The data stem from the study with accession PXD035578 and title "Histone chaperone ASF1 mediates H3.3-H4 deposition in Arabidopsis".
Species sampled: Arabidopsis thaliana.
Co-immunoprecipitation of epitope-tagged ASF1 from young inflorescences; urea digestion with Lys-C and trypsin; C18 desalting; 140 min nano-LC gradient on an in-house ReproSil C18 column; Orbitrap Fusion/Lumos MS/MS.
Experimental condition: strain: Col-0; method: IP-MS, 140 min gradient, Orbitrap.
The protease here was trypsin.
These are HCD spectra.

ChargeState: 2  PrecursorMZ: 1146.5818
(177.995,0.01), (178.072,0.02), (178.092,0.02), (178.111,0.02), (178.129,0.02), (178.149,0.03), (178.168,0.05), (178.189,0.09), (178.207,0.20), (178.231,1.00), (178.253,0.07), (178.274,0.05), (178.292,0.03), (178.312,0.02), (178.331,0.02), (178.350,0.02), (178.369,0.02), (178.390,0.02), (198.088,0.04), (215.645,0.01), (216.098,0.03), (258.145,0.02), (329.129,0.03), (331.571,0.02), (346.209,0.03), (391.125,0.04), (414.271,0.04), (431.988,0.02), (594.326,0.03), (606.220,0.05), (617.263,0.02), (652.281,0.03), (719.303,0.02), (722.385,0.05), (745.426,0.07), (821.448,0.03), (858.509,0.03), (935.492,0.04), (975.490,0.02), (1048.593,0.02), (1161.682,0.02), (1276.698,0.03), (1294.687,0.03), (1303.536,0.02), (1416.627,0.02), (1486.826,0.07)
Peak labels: 346.209 [y3 +AQK] | 594.326 [y5 +TF] | 722.385 [y6 +Q] | 821.448 [y7 +V] | 935.492 [y8 +N] | 1276.698 [y11 +DLI] | 1486.826 [y13 +PL] | 216.098 [b2 +[+57.0215]-AS] | 606.220 [b6] | 719.303 [b7 +L] | 258.145 [y2-NH3] | 198.088 [b2-H2O] | 329.129 [b3-H2O]
Assignment: [+57.0215]-ASMGSDLSPLDLINVQTFAQK
Confidence: 75%
Neutral mass: 2291.149 Da